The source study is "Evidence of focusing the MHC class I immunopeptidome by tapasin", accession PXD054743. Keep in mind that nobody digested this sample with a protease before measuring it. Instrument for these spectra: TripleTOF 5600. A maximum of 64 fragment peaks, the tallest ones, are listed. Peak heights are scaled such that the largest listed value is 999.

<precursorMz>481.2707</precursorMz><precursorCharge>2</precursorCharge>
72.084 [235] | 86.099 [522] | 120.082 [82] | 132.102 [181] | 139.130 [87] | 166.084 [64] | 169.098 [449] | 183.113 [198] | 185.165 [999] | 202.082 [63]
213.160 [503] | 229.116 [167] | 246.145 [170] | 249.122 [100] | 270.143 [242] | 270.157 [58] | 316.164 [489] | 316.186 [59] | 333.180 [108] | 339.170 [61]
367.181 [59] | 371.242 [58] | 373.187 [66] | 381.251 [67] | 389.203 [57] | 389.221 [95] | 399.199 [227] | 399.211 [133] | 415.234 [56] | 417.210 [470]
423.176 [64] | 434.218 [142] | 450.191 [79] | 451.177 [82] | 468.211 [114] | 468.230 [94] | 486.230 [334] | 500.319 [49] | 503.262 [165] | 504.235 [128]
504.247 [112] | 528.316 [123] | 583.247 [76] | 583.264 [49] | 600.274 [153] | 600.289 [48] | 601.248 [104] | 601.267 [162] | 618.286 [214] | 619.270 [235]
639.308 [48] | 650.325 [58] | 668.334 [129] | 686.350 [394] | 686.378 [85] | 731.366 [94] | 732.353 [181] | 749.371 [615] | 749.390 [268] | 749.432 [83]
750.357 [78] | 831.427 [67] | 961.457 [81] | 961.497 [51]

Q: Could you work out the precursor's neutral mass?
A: That works out to 960.527 Da: (m/z − 1.00728) × 2.

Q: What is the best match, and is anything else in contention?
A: VLPAFTSNL
Reliability: 0.99

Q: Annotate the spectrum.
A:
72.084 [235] ? | 86.099 [522] immonium L/I | 120.082 [82] immonium F | 132.102 [181] y(1)+ | 139.130 [87] ? | 166.084 [64] ? | 169.098 [449] ? | 183.113 [198] ? | 185.165 [999] a(2)+ | 202.082 [63] ?
213.160 [503] b(2)+ | 229.116 [167] y(2)-NH3+ | 246.145 [170] y(2)+ | 249.122 [100] ? | 270.143 [242] ? | 270.157 [58] ? | 316.164 [489] internal PAF | 316.186 [59] ? | 333.180 [108] y(3)+ | 339.170 [61] ?
367.181 [59] ? | 371.242 [58] ? | 373.187 [66] ? | 381.251 [67] b(4)+ | 389.203 [57] ? | 389.221 [95] ? | 399.199 [227] ? | 399.211 [133] ? | 415.234 [56] ? | 417.210 [470] internal PAFT
423.176 [64] ? | 434.218 [142] y(4)+ | 450.191 [79] ? | 451.177 [82] ? | 468.211 [114] ? | 468.230 [94] ? | 486.230 [334] ? | 500.319 [49] a(5)+ | 503.262 [165] ? | 504.235 [128] ?
504.247 [112] internal PAFTS | 528.316 [123] b(5)+ | 583.247 [76] ? | 583.264 [49] ? | 600.274 [153] ? | 600.289 [48] ? | 601.248 [104] ? | 601.267 [162] ? | 618.286 [214] internal PAFTSN | 619.270 [235] ?
639.308 [48] ? | 650.325 [58] ? | 668.334 [129] ? | 686.350 [394] ? | 686.378 [85] ? | 731.366 [94] y(7)-H2O+ | 732.353 [181] y(7)-NH3+ | 749.371 [615] ? | 749.390 [268] y(7)+ | 749.432 [83] ?
750.357 [78] ? | 831.427 [67] ? | 961.457 [81] ? | 961.497 [51] ?

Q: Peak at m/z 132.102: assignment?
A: Identity of m/z 132.102: y(1)+ - the last residue (L), charge 1+.

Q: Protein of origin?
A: Protein mono-ADP-ribosyltransferase PARP4 (PARP4, Q9UKK3), residues 1268 to 1276.